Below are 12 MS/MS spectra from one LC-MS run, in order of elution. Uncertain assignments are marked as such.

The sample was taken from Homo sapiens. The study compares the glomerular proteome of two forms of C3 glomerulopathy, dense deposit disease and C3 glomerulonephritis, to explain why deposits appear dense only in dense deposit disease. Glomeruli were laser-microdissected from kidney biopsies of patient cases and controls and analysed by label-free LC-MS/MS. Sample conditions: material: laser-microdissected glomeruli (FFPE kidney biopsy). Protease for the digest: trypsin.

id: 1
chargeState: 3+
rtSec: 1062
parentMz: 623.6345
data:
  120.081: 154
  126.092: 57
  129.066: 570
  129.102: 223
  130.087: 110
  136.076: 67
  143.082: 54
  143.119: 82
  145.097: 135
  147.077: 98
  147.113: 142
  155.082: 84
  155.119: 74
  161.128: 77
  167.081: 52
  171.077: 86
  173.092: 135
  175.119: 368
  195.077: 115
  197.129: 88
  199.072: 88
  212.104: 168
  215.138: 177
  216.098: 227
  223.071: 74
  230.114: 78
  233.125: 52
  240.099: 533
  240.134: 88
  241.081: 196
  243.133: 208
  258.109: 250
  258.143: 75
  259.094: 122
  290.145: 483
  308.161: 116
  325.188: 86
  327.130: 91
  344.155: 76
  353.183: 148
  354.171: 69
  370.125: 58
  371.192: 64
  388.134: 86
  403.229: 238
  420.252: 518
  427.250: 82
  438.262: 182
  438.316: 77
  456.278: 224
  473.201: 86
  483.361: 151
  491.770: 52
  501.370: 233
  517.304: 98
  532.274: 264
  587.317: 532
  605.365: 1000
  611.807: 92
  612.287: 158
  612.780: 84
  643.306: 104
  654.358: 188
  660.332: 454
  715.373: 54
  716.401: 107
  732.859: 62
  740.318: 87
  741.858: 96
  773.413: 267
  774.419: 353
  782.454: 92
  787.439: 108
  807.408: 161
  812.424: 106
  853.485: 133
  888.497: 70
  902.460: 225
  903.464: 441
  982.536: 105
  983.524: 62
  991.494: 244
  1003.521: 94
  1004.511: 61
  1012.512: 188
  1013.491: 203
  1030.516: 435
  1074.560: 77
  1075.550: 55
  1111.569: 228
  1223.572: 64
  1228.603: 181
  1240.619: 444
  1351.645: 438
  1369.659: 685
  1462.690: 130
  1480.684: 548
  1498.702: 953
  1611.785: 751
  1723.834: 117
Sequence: EQLEEEEEAKHNLE(me)K
Probability correct: 65%
Fragment annotation:
mz,ion
147.113,y1
517.304,y4
654.358,y5
782.454,y6
853.485,y7
427.250,y7++
982.536,y8
491.770,y8++
1111.569,y9
1240.619,y10
1369.659,y11
1498.702,y12
1611.785,y13
258.109,b2
371.192,b3
129.102,y1-H2O
130.087,y1-NH3
611.807,y10-H2O++
1351.645,y11-H2O
1480.684,y12-H2O
240.099,b2-H2O
241.081,b2-NH3
353.183,b3-H2O
354.171,b3-NH3
740.318,b6-H2O
230.114,a2
370.125,int EEE-H2O
388.134,int EEE

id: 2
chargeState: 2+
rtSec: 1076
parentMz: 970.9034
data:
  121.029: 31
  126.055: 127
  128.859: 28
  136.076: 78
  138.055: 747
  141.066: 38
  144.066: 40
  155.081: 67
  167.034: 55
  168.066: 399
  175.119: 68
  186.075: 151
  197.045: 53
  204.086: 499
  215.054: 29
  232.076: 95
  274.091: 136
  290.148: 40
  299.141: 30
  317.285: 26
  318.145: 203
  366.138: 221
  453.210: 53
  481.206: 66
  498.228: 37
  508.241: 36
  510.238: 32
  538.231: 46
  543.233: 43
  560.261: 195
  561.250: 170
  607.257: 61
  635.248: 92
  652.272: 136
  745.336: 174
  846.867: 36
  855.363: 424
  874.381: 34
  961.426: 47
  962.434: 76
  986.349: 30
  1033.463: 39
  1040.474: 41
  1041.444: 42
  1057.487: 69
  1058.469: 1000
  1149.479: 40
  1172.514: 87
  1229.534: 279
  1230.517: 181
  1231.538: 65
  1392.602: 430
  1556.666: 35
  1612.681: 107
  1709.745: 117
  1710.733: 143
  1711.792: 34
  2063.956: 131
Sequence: C(cam)APGYYGNPSQ(deam)GQPC(cam)QR
Probability correct: 98%
Calculated mass: 1939.7941 Da
Mass error: -1.0 ppm
Bond coverage: 11 of 16
Residues the ladder does not order: C1-A2, G4-Y5, G12-Q13, P14-Q16
Fragment annotation:
mz,ion
175.119,y1
560.261,y4
745.336,y6
874.381,y7
961.426,y8
481.206,y8++
1058.469,y9
1172.514,y10
1229.534,y11
1392.602,y12
1612.681,y14
1709.745,y15
855.363,y15++
232.076,b2
543.233,y4-NH3
1040.474,y9-H2O
1041.444,y9-NH3
846.867,y15-NH3++
155.081,int PG
318.145,int PGY
538.231,int PGYYG
652.272,int PGYYGN
136.076,immonium Y

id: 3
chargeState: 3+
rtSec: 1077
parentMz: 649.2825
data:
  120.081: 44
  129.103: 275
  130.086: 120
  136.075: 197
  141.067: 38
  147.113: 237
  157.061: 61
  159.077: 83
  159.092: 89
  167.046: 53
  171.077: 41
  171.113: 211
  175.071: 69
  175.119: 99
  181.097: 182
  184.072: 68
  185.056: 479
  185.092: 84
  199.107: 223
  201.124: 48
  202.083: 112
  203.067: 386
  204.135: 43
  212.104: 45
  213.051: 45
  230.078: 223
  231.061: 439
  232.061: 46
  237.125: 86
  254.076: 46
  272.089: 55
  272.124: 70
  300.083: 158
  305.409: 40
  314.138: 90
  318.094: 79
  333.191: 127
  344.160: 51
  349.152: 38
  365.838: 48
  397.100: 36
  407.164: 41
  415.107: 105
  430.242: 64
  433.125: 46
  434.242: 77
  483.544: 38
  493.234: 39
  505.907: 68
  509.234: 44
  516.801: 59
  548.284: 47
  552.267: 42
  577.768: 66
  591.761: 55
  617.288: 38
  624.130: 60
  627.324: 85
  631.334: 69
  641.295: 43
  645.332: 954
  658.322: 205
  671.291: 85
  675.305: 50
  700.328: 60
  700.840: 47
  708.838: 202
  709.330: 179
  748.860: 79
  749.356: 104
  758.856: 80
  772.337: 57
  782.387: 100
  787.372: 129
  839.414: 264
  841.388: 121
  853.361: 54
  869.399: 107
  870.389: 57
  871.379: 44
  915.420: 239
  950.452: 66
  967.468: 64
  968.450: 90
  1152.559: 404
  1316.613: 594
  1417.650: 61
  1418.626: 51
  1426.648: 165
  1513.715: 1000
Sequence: N(deam)DSDPTYGQQGHPNTWK
Probability correct: 95%
Calculated mass: 1944.8238 Da
Mass error: +0.9 ppm
Bond coverage: 14 of 16
Residues the ladder does not order: N1-D2, G8-Q9
Fragment annotation:
mz,ion
147.113,y1
333.191,y2
434.242,y3
548.284,y4
645.332,y5
782.387,y6
839.414,y7
967.468,y8
1152.559,y10
658.322,y11++
708.838,y12++
1513.715,y13
231.061,b2
318.094,b3
433.125,b4
129.103,y1-H2O
130.086,y1-NH3
627.324,y5-H2O
950.452,y8-NH3
700.328,y12-NH3++
748.860,y13-NH3++
213.051,b2-H2O
300.083,b3-H2O
415.107,b4-H2O
203.067,a2
171.113,int PT-CO
181.097,int PT-H2O
199.107,int PT
212.104,int PN
349.152,int YGQ
675.305,int PTYGQQ
136.075,immonium Y
159.092,immonium W
749.356,y13-NH3++ M+1

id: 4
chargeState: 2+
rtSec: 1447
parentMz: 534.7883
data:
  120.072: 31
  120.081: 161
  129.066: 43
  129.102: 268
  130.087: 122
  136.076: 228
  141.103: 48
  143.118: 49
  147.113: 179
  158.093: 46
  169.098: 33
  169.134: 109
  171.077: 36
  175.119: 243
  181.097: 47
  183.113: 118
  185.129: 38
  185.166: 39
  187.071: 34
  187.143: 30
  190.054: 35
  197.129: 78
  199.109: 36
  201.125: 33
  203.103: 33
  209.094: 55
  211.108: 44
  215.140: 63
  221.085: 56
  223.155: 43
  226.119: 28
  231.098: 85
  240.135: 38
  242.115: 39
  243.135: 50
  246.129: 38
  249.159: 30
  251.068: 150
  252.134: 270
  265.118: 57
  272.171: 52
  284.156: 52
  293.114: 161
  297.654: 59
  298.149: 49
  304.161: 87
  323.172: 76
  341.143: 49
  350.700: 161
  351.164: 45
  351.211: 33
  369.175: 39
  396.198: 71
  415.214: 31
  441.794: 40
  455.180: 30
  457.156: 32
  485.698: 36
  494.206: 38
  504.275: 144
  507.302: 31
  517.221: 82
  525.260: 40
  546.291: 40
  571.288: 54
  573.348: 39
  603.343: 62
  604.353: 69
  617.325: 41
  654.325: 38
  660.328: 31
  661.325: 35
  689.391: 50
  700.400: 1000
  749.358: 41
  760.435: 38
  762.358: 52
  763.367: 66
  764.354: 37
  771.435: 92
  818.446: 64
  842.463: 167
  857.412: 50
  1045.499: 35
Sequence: EPAAPVSIQ(deam)R
Probability correct: 99%
Calculated mass: 1067.5611 Da
Mass error: +0.9 ppm
Bond coverage: 7 of 9
Residues the ladder does not order: E1-P2, S7-I8
Fragment annotation:
mz,ion
175.119,y1
304.161,y2
504.275,y4
603.343,y5
700.400,y6
350.700,y6++
771.435,y7
842.463,y8
369.175,b4
158.093,y1-NH3
209.094,b2-H2O
351.164,b4-H2O
199.109,a2
240.135,int PAA

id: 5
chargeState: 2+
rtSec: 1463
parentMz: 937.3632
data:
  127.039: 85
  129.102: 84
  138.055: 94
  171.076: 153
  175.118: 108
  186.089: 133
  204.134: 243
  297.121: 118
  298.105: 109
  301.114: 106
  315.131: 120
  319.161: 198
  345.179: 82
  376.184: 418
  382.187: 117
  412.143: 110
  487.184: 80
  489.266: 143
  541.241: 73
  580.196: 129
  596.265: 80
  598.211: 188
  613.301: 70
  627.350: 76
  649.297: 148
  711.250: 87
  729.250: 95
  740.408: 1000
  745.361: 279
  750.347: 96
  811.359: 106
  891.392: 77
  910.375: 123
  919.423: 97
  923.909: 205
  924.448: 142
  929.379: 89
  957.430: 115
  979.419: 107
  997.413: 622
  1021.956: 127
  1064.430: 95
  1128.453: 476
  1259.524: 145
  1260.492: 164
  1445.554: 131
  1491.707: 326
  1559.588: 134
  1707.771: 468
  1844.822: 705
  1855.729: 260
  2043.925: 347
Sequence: QGEN(deam)GQMMSC(cam)TC(cam)LGN(deam)GK
Probability correct: 60%
Other possibilities: QGENGQ(deam)MMSC(cam)TC(cam)LGN(deam)GK - 35%
Fragment annotation for the leading candidate:
mz,ion
204.134,y2
319.161,y3
376.184,y4
489.266,y5
649.297,y6
750.347,y7
910.375,y8
997.413,y9
1128.453,y10
1559.588,y14
186.089,b2
315.131,b3
487.184,b5
129.102,y1-H2O
297.121,b3-H2O
298.105,b3-NH3
412.143,b4-H2O
598.211,b6-NH3
729.250,b7-NH3
301.114,int N(deam)GQ

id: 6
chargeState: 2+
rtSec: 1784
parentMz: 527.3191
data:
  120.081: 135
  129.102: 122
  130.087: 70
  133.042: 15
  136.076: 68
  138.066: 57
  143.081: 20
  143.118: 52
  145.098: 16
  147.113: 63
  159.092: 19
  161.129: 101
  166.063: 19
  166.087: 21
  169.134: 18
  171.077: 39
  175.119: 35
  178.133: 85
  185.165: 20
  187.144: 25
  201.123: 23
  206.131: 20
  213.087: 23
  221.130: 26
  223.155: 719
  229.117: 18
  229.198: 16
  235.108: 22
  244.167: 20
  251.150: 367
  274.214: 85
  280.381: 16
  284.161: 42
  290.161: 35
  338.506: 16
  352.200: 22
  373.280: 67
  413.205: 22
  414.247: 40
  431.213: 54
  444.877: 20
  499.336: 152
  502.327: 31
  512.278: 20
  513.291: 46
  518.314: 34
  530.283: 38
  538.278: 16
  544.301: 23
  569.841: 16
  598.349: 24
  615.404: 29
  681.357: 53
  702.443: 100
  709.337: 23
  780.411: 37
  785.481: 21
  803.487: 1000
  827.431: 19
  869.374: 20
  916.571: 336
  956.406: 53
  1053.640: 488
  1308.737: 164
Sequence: unknown

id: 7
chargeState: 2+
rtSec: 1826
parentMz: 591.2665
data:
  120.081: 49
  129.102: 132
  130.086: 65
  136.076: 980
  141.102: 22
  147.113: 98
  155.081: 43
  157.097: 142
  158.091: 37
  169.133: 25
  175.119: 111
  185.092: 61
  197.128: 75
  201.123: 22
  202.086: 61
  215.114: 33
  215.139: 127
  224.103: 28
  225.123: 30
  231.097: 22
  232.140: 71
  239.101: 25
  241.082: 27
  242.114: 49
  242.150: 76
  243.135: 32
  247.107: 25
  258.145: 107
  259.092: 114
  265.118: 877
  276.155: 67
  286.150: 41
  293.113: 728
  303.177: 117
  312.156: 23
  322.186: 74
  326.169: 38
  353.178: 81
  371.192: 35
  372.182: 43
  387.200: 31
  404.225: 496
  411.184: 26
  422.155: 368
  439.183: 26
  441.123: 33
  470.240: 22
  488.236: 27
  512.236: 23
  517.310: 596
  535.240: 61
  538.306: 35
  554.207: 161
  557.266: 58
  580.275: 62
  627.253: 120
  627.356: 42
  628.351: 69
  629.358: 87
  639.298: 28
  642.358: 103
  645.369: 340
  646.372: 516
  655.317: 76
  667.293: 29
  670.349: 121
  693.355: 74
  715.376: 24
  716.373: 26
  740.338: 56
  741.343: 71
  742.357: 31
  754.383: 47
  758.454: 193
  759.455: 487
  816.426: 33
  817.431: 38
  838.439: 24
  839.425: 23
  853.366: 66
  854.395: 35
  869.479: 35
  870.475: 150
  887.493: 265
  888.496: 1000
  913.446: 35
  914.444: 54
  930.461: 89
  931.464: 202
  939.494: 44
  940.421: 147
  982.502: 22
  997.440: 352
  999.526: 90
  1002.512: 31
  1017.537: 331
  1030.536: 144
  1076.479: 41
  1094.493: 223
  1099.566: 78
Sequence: SPGSC(cam)LEEFR
Probability correct: 85%
Calculated mass: 1180.5183 Da
Mass error: +0.1 ppm
Bond coverage: 7 of 9
Residues the ladder does not order: S4-C5
Fragment annotation:
mz,ion
175.119,y1
322.186,y2
580.275,y4
693.355,y5
940.421,y7
997.440,y8
1094.493,y9
185.092,b2
242.114,b3
158.091,y1-NH3
1076.479,y9-H2O
224.103,b3-H2O
157.097,a2
120.081,immonium F

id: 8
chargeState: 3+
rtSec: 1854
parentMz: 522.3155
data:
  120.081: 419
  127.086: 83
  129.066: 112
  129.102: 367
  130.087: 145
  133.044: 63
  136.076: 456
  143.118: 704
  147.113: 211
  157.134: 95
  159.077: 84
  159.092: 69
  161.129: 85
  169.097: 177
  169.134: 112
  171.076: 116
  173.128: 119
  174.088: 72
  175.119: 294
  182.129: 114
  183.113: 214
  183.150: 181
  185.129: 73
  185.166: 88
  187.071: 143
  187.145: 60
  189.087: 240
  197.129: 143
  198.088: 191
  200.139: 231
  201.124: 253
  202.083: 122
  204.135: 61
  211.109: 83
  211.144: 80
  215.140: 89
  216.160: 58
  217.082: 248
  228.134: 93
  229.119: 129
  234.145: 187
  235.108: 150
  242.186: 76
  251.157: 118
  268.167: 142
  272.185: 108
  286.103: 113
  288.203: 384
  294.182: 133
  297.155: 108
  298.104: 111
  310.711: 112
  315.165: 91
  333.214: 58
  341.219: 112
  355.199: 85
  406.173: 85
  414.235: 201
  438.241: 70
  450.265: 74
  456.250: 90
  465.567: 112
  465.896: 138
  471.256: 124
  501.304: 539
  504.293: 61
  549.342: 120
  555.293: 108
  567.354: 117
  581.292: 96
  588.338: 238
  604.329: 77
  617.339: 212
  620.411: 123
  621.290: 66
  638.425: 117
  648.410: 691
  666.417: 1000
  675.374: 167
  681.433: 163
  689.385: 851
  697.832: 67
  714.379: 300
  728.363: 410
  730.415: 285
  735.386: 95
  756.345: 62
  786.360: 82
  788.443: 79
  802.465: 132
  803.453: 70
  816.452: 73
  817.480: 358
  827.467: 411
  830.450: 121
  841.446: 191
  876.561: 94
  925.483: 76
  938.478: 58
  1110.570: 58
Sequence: EVVK(me)PVPITSPAVSK
Probability correct: 85%
Calculated mass: 1563.9236 Da
Mass error: +0.7 ppm
Bond coverage: 10 of 14
Residues the ladder does not order: E1-V2, V3-P5, P11-A12
Fragment annotation:
mz,ion
147.113,y1
234.145,y2
333.214,y3
501.304,y5
251.157,y5++
588.338,y6
689.385,y7
802.465,y8
450.265,y9++
229.119,b2
567.354,b5
666.417,b6
876.561,b8
129.102,y1-H2O
130.087,y1-NH3
211.109,b2-H2O
549.342,b5-H2O
648.410,b6-H2O
201.124,a2
638.425,a6
268.167,int PAV
294.182,int PVP
355.199,int SPAV

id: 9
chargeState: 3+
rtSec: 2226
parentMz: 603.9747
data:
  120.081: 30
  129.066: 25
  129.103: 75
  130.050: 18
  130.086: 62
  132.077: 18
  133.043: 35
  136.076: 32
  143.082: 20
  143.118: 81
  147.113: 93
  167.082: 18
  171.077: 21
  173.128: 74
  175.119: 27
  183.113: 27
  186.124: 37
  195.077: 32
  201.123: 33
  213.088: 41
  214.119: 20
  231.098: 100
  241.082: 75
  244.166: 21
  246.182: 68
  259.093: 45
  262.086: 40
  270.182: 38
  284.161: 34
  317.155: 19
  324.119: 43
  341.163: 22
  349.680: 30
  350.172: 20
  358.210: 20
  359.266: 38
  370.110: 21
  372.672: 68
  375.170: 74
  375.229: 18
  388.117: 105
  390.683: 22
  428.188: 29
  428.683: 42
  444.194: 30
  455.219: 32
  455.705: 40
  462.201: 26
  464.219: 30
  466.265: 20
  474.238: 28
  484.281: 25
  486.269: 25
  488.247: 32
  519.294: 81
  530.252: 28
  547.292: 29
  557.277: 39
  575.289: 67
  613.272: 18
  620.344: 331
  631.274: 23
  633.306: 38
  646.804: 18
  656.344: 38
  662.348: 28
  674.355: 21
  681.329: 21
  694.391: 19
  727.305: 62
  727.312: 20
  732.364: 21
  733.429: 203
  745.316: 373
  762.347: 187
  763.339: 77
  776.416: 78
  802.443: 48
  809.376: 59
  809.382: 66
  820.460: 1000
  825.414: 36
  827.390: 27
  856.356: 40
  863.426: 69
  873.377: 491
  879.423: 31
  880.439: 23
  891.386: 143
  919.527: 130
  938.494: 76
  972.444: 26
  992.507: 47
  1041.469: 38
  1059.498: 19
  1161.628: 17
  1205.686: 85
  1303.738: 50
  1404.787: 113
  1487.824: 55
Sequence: EEM(ox)TK(me)NQVSLTC(cam)LVK
Probability correct: 90%
Calculated mass: 1808.9012 Da
Mass error: +0.6 ppm
Bond coverage: 12 of 14
Residues the ladder does not order: N6-Q7
Fragment annotation:
mz,ion
147.113,y1
246.182,y2
359.266,y3
519.294,y4
620.344,y5
733.429,y6
820.460,y7
919.527,y8
1161.628,y10
1303.738,y11
1404.787,y12
776.416,y13++
259.093,b2
891.386,b7
129.103,y1-H2O
130.086,y1-NH3
358.210,y6-H2O++
802.443,y7-H2O
694.391,y12-NH3++
1487.824,y13-CH4SO
241.082,b2-H2O
388.117,b3-H2O
631.274,b5-H2O
745.316,b6-H2O
827.390,b7-CH4SO
873.377,b7-H2O
972.444,b8-H2O
231.098,a2
173.128,int SL-CO
183.113,int SL-H2O
201.123,int SL
244.166,int TK(me)
262.086,int TC(cam)
375.170,int LTC(cam)
462.201,int SLTC(cam)
474.238,int TC(cam)LV
486.269,int TK(me)NQ
133.043,immonium C(cam)

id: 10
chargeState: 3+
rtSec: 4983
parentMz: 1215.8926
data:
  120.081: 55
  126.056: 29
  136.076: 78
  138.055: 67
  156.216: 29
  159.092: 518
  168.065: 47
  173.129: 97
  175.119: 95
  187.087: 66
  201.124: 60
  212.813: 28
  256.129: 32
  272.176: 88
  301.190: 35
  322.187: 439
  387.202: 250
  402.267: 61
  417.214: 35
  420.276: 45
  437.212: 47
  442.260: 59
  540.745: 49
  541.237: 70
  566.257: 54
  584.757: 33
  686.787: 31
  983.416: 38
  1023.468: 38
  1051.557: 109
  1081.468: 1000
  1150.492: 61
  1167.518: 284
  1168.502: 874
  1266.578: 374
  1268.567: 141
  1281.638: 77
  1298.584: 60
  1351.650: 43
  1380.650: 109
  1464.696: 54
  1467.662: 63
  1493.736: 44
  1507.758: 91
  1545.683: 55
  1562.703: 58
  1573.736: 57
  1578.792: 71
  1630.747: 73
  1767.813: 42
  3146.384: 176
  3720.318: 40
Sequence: no confident match

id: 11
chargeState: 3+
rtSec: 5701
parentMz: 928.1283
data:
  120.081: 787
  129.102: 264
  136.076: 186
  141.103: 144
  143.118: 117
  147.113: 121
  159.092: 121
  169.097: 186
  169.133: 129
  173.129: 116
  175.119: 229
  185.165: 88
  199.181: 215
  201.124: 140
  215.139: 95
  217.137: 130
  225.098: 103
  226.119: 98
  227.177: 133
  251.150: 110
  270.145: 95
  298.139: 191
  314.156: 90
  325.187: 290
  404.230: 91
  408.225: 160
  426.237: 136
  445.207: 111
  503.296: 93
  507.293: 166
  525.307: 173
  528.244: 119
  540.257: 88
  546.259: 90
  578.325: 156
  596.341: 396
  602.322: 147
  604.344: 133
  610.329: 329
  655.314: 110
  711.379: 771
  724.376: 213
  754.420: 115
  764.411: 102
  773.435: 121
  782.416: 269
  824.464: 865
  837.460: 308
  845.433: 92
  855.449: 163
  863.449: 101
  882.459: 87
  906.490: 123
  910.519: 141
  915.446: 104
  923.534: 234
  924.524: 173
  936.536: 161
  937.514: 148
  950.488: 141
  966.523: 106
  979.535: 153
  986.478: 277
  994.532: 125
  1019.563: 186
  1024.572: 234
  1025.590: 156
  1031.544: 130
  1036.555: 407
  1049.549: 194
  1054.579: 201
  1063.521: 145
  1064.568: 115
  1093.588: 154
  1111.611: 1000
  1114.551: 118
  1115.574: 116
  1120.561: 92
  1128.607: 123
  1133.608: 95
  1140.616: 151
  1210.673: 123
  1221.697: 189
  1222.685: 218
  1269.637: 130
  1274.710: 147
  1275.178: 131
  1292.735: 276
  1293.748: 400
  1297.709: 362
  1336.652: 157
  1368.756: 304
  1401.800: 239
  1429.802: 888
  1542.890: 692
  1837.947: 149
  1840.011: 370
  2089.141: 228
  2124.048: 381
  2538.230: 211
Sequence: IMSLVDPNH(cam)SGLVTFQAFIDFMSR
Probability correct: 35%
Fragment annotation:
mz,ion
175.119,y1
540.257,y4
915.446,y7
986.478,y8
1114.551,y9
2124.048,y18
2538.230,y22
1269.637,y22++
1064.568,b19++
314.156,b3-H2O
217.137,a2
120.081,immonium F

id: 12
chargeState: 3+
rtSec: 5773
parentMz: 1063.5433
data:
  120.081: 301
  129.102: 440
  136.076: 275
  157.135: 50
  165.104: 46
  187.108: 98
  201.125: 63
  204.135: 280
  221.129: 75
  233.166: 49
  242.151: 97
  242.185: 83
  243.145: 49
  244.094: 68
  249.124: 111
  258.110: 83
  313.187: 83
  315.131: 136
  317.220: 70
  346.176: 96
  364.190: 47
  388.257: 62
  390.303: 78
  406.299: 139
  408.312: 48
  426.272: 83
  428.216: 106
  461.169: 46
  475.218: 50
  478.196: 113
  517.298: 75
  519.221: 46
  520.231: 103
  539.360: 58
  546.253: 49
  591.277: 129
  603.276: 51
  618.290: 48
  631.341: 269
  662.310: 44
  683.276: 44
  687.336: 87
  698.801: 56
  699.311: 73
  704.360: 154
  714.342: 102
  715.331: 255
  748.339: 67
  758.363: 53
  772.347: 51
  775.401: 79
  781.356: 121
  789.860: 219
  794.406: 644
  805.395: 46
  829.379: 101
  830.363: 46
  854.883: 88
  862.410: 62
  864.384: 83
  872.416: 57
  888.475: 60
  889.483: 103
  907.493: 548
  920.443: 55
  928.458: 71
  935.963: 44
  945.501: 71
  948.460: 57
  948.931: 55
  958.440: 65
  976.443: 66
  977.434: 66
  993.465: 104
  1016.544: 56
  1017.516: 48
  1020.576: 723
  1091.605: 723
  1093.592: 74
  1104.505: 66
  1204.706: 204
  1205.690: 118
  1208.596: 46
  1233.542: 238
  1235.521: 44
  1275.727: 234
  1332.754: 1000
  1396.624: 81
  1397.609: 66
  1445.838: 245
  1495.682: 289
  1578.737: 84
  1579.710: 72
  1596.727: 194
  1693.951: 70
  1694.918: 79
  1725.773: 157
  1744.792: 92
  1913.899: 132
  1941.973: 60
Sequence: NKDQEVN(deam)FQEYVTFLGALALIYNEALKG
Probability correct: 40%
Other possibilities: NKDQ(deam)EVNFQEYVTFLGALALIYNEALKG - 35%; N(deam)KDQEVNFQEYVTFLGALALIYNEALKG - 15%
Fragment annotation for the leading candidate:
mz,ion
204.135,y2
317.220,y3
388.257,y4
517.298,y5
631.341,y6
794.406,y7
907.493,y8
1020.576,y9
1091.605,y10
1204.706,y11
1275.727,y12
1332.754,y13
1445.838,y14
1693.951,y16
243.145,b2
714.342,b6
829.379,b7
976.443,b8
1104.505,b9
1233.542,b10
1396.624,b11
698.801,b11++
1495.682,b12
748.339,b12++
1596.727,b13
1913.899,b16
187.108,y2-NH3
889.483,y8-H2O
958.440,b8-H2O
1578.737,b13-H2O
1579.710,b13-NH3
789.860,b13-H2O++
1725.773,b14-H2O
920.443,b15-NH3++
948.460,b16-H2O++
948.931,b16-NH3++
201.125,int VT
221.129,int TF-CO
242.151,int LGA
242.185,int LK
244.094,int DQ
249.124,int TF
258.110,int QE
313.187,int GALA
315.131,int NEA
346.176,int YVT-H2O
364.190,int YVT
428.216,int NEAL
478.196,int YNEA
120.081,immonium F
136.076,immonium Y